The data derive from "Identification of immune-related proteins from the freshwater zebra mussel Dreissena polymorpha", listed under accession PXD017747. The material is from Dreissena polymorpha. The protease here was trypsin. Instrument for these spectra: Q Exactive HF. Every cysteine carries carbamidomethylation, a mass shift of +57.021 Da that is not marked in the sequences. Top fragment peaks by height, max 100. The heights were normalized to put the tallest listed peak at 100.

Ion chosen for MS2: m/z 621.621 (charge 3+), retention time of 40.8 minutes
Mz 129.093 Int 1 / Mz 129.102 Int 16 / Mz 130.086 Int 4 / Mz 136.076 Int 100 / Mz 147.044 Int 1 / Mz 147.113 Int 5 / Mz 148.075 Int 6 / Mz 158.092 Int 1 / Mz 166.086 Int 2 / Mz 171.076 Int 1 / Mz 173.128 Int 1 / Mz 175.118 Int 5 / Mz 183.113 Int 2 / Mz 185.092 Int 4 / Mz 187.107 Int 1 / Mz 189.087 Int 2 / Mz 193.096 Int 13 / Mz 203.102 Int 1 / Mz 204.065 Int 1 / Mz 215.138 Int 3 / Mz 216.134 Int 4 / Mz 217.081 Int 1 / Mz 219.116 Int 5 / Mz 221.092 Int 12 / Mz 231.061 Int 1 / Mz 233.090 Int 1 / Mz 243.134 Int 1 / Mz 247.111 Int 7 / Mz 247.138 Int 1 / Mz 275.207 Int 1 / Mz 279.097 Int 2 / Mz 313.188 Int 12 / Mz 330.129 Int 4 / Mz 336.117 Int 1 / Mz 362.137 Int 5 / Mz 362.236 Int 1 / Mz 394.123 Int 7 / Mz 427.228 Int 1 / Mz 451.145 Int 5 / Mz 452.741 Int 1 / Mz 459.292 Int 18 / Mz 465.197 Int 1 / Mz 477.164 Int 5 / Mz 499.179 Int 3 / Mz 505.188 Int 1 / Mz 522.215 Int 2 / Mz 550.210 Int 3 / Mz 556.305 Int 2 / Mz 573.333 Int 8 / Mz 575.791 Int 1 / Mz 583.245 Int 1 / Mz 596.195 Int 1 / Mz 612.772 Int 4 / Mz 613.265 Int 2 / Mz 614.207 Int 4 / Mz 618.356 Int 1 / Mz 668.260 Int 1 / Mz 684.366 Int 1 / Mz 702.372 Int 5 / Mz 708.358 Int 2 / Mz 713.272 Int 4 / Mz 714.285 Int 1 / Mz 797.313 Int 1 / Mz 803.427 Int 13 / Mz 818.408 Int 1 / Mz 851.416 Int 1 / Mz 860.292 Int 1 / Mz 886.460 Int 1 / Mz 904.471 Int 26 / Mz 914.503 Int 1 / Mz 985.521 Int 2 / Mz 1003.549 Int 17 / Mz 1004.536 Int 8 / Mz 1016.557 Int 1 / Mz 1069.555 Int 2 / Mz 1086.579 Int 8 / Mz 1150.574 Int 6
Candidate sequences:
1. YGYDDVM(+15.99)VTTENPSKK, probability 99%
PTMs: oxidation on M7 | Calculated monoisotopic mass: 1861.8404 Da | Matched intensity: 83% | Bonds covered: 13 of 15 | Protein match: Vitellogenin domain-containing protein (DPMN_192633, A0A9D4BFA6) | Residues: 963-978 | Organism: Dreissena polymorpha | Precursor neutral mass: 1861.841 Da | Order taken from the database: Y1-G2, Y3-D4
Identified fragments: 147.113 (y1), 275.207 (y2), 362.236 (y3), 459.292 (y4), 573.333 (y5), 702.372 (y6), 803.427 (y7), 904.471 (y8), 452.741 (y8^2), 1003.549 (y9), 1150.574 (y10), 575.791 (y10^2), 221.092 (b2), 499.179 (b4), 614.207 (b5), 713.272 (b6), 129.102 (y1-H2O), 130.086 (y1-NH3), 556.305 (y5-NH3), 684.366 (y6-H2O), 886.460 (y8-H2O), 985.521 (y9-H2O), 1086.579 (y10-CH4SO), 596.195 (b5-H2O), 193.096 (a2), 185.092 (PS internal), 203.102 (TT internal), 216.134 (SK internal), 219.116 (VM(+15.99)-CO internal), 231.061 (DD internal), 247.111 (VM(+15.99) internal), 279.097 (YD internal), 313.188 (PSK internal), 330.129 (DDV internal), 336.117 (GYD internal), 362.137 (DVM(+15.99) internal), 394.123 (YDD internal), 427.228 (NPSK internal), 451.145 (GYDD internal), 477.164 (DDVM(+15.99) internal), 136.076 (imm. Y)